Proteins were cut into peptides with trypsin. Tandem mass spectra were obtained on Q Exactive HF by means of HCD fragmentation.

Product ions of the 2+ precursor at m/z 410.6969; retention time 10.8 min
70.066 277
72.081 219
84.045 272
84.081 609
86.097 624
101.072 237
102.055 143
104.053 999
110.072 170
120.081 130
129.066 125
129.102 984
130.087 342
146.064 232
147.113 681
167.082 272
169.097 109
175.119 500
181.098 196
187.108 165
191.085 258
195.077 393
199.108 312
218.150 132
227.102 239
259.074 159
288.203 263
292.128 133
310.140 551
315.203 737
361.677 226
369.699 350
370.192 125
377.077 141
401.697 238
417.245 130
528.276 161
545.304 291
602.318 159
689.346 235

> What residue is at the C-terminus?
Lysine [K].

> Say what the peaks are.
| m/z | ion |
|---|---|
| 70.066 | imm P |
| 84.045 | imm E-H2O |
| 84.081 | imm K-NH3 |
| 102.055 | imm E |
| 104.053 | imm M |
| 129.102 | y1-H2O+ |
| 130.087 | y1-NH3+ |
| 147.113 | y1+ |
| 191.085 | a2+ |
| 218.150 | y2+ |
| 315.203 | y3+ |
| 401.697 | precursor-H2O++ |
| 602.318 | y6+ |
| 689.346 | y7+ |

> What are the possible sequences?
MSSAEPAK 0.99

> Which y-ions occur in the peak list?
y1, y2, y3, y6 and y7.